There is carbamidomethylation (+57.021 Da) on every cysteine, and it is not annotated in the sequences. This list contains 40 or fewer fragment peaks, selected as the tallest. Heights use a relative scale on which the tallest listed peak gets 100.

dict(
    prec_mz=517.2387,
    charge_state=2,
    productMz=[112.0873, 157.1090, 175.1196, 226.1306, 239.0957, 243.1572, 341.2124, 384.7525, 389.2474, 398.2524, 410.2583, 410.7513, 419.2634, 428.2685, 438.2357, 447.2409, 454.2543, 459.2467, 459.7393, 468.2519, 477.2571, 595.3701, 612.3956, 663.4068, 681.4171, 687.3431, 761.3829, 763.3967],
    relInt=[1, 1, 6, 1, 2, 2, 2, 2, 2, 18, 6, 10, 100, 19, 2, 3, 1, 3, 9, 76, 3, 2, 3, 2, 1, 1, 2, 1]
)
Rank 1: no peptide assigned

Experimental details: The study's record names Saccharomyces cerevisiae and Homo sapiens. The peptides were measured on Orbitrap Fusion Lumos.